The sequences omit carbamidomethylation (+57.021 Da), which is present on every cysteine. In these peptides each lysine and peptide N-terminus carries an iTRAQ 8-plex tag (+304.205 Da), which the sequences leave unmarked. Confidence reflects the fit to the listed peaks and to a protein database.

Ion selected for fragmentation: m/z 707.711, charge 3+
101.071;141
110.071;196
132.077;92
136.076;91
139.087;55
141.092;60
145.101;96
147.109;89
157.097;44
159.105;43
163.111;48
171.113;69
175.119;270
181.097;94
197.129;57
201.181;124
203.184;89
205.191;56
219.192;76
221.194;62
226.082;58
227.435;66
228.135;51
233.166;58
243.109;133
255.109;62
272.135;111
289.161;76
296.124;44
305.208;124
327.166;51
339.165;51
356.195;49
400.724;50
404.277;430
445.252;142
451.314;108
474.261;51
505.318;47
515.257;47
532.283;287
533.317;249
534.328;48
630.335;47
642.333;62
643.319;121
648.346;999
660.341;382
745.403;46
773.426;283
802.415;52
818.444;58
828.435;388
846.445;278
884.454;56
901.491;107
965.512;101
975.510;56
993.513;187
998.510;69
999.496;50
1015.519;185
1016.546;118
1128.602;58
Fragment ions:
y1: 175.119
y2: 289.161
y4: 445.252
y5: 532.283
y6: 660.341
y7: 773.426
y8: 901.491
y9: 1015.519
y10: 1128.602
b1: 404.277
b2: 533.317
b3: 648.346
b4: 745.403
b5: 846.445
b6: 993.513
y2-NH3: 272.135
y5-NH3: 515.257
y6-H2O: 642.333
y6-NH3: 643.319
y8-NH3: 884.454
y9-NH3: 998.510
b3-H2O: 630.335
b5-H2O: 828.435
b6-H2O: 975.510
int. GV: 157.097
int. LN: 228.135
int. NQ: 243.109
int. LNQ: 356.195
imm Q: 101.071
Peptide call: VEDPTFLNQLQSGVNR, near certain
PTMs: only the fixed ones | Molecular formula: C85[13C]7H149N26[15N]O30 | Backbone bonds with an ion: 14 of 15 | Observed mass: 2120.111 Da | Order not fixed by the main ion series: G13-V14

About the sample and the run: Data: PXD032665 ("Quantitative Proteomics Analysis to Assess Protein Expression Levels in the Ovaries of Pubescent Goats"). Origin (species): Capra hircus. Experimental condition: strain: Anhui white goat; material: ovary; itraq mix: prepubertal and pubertal ovaries. Enzymatic digestion was performed using trypsin. Spectra were acquired on Q Exactive HF.